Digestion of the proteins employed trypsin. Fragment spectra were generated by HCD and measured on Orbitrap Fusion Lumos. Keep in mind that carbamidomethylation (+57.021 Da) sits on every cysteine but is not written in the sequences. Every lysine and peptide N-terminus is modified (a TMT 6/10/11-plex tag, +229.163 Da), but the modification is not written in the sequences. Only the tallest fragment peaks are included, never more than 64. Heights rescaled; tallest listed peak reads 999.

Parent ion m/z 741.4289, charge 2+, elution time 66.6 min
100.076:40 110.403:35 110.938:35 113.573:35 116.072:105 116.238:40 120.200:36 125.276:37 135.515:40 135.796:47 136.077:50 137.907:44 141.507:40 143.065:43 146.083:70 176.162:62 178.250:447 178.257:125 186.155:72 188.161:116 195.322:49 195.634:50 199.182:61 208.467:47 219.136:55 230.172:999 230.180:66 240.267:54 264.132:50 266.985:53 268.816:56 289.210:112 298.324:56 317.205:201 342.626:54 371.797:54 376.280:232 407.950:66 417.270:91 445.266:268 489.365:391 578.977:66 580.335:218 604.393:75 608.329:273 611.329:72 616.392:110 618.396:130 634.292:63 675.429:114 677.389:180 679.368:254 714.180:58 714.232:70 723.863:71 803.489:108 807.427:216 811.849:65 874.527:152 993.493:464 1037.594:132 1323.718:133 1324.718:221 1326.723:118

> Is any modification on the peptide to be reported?
No.

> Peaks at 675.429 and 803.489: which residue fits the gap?
The gap equals 128.060 and corresponds to glutamine (Q), which has a residue mass of 128.059.

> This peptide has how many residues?
It has 9 residues.

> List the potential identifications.
  SQYAQADLK, probability 99%

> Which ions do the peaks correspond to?
136.08 → Imm-Y
230.17 → cleaved tag
289.21 → a1+
317.21 → b1+
376.28 → y1+
417.27 → a2+
445.27 → b2+
489.37 → y2+
580.34 → a3+
604.39 → y3+
608.33 → b3+
675.43 → y4+
679.37 → b4+
803.49 → y5+
807.43 → b5+
874.53 → y6+
993.49 → b7+
1037.59 → y7+